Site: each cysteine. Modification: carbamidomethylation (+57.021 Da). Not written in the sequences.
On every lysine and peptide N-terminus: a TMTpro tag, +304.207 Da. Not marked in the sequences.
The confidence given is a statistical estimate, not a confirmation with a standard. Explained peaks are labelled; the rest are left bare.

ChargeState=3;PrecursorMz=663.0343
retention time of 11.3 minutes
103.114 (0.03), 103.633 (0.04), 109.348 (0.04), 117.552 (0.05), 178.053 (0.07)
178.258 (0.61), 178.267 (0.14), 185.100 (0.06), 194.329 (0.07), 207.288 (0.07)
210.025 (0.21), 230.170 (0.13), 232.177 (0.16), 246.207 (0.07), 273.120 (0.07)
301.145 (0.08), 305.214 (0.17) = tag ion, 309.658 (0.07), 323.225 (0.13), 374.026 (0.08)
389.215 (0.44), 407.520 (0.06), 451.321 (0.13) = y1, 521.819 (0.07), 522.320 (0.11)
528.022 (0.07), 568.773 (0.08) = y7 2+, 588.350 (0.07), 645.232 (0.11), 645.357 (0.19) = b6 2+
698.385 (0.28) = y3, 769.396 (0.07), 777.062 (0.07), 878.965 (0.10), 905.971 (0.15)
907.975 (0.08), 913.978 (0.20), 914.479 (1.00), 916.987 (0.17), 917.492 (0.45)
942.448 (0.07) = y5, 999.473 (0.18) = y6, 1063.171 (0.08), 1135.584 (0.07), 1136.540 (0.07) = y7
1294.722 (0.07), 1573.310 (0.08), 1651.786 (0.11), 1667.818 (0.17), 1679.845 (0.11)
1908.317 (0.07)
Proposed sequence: NKHGEDSCK
ID confidence: fairly high
Alternative assignments: none
PTMs: only the fixed ones; Elemental formula: C65[13C]21H142N18[15N]6O26S; Calculated monoisotopic mass: 1986.0774 Da; Error: +1.8 ppm; Share of listed intensity explained: 16%; Backbone bonds with an ion: 5 of 8; Species: Mus musculus; Observed mass: 1986.081 Da; Residues the ladder does not order: N1-K2, E5-D6, S7-C8

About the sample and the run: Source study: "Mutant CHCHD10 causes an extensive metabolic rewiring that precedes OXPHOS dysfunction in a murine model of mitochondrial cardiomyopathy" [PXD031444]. organism=Mus musculus. Experimental condition: material: heart. Digested with trypsin. Instrument: Orbitrap Fusion Lumos; fragmentation: HCD.